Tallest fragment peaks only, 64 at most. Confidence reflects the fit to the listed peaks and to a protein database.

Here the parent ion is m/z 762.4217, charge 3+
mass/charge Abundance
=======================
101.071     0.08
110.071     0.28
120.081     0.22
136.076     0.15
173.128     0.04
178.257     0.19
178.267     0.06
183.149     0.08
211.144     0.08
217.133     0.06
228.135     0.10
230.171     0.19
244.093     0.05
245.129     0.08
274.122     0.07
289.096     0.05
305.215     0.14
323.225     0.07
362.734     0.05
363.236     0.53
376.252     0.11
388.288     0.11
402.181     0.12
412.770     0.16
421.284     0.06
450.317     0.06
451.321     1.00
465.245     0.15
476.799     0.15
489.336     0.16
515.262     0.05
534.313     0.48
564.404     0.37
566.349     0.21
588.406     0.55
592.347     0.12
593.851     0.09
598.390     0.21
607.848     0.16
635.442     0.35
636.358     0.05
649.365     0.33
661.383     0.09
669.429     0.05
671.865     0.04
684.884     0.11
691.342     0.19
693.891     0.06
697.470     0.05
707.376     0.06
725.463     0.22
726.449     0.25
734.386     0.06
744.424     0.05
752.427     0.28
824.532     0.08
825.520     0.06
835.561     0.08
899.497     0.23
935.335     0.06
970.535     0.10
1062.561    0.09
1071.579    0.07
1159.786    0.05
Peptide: (tmtpro)-AIVHVQDFTAFWDK(tmtpro)
Confidence: 90%
PTMs: a TMTpro tag on the N-terminus and a TMTpro tag on K14
Elemental formula: C96[13C]14H163N21[15N]4O27
Intensity explained: 59%
Bonds covered: 13 of 13
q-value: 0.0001
Residues the ladder does not order: none
What each peak is: 101.07 -> Q immonium; 110.07 -> H immonium; 120.08 -> F immonium; 228.14 -> int VQ; 244.09 -> int QD; 305.22 -> whole tag; 363.24 -> b4(2+); 376.25 -> b1; 412.77 -> b5(2+); 451.32 -> y1; 476.80 -> b6(2+); 489.34 -> b2; 534.31 -> b7(2+); 566.35 -> y2; 588.41 -> b3; 607.85 -> b8(2+); 649.37 -> b9-H2O(2+); 684.88 -> b10-H2O(2+); 693.89 -> b10(2+); 697.47 -> a4; 725.46 -> b4; 752.43 -> y3; 824.53 -> b5; 899.50 -> y4; 970.54 -> y5; 1071.58 -> y6

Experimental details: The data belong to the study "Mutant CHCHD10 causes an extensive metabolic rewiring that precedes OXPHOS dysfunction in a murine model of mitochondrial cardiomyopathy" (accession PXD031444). Organism: Mus musculus. The sample: material: heart. Proteolytic enzyme: trypsin. Instrument: Orbitrap Fusion Lumos, HCD.